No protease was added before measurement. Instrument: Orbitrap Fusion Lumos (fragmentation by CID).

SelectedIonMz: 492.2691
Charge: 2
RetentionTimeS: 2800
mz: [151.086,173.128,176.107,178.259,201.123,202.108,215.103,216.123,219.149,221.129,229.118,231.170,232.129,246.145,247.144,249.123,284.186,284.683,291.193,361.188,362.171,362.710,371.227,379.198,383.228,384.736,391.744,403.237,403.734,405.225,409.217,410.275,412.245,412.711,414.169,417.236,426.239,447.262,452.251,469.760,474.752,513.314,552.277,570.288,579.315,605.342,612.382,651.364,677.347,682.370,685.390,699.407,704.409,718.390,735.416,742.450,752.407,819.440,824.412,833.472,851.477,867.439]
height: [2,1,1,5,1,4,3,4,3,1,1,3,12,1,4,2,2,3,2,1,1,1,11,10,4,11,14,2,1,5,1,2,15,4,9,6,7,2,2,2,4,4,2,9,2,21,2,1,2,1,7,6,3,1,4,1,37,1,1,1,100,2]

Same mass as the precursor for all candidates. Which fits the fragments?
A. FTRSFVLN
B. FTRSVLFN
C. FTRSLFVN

C

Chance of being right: 98%
Ions assigned:
- 232.129: y2
- 379.198: y3
- 579.315: y5
- 735.416: y6
- 249.123: b2
- 405.225: b3
- 605.342: b5
- 752.407: b6
- 851.477: b7
- 426.239: b7 2+
- 215.103: y2-NH3
- 361.188: y3-H2O
- 362.171: y3-NH3
- 718.390: y6-NH3
- 819.440: y7-NH3
- 833.472: b7-H2O
- 417.236: b7-H2O 2+
- 221.129: a2
- 173.128: int. SL-CO
- 201.123: int. SL
- 219.149: int. FV-CO
- 247.144: int. FV
- 447.262: int. SLFV